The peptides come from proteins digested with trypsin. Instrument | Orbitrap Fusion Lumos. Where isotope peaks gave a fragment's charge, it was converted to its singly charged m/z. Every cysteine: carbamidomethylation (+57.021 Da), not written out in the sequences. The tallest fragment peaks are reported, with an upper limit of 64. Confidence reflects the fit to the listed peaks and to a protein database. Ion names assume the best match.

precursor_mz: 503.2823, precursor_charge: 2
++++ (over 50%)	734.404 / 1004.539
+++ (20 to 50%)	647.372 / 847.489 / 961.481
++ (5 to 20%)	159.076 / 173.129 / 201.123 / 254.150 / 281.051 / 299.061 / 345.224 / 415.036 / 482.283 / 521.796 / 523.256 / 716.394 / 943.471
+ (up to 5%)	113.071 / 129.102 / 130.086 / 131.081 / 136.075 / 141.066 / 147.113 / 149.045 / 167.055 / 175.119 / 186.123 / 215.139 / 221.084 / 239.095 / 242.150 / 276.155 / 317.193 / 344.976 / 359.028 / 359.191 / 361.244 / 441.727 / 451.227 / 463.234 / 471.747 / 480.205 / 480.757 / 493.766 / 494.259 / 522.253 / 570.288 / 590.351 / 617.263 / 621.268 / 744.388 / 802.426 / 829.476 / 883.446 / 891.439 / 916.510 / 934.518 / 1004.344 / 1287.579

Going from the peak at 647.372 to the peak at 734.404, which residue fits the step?
Difference 87.032, in line with serine (S) (residue mass 87.032).

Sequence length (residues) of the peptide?
Residue count: 10.

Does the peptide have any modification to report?
None.

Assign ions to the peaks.
y1 at 147.113 | y3 at 361.244 | y5 at 590.351 | y6 at 647.372 | y7 at 734.404 | y8 at 847.489 | y9 at 934.518 | b2 at 159.076 | b4 at 359.191 | y1-H2O at 129.102 | y1-NH3 at 130.086 | y7-H2O at 716.394 | y8-H2O at 829.476 | y9-H2O at 916.510 | b2-H2O at 141.066 | b3-H2O at 254.150 | a2 at 131.081

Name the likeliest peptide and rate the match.
ASLSGTQTIK
Est. probability: 99%